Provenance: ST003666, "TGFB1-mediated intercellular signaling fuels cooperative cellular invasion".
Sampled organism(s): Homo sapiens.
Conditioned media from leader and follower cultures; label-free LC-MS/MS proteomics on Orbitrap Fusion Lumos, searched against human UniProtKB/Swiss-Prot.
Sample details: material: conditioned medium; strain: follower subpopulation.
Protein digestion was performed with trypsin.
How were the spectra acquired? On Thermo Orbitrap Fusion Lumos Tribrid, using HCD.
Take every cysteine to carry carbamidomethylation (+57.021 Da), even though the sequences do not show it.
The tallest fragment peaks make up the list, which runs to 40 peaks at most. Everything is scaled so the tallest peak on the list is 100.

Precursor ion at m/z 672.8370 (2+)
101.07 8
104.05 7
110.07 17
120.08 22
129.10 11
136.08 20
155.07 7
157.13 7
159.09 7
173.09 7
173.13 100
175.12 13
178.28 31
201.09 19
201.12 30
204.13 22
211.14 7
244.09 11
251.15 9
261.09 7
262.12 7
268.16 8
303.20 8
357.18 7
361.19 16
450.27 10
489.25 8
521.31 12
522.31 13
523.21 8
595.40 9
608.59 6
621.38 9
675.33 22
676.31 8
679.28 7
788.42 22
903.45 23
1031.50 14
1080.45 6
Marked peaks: 175.12 y1 +R | 361.19 y2 +W | 489.25 y3 +Q | 675.33 y4 +W | 788.42 y5 +L | 903.45 y6 +D | 1031.50 y7 +Q | 201.09 b2 +EA | 173.09 a2 | 357.18 internal-IQD | 101.07 imm(Q) | 159.09 imm(W)
Top candidate: EAIQDLWQWR
Match probability: 0.99
PTMs: none
Chemical formula: C62H89N17O17
Calculated monoisotopic mass: 1343.6622 Da
From protein: Nucleophosmin (NPM1, P06748)
Measured neutral mass: 1343.659 Da
Order not fixed by the main ion series: E1-A2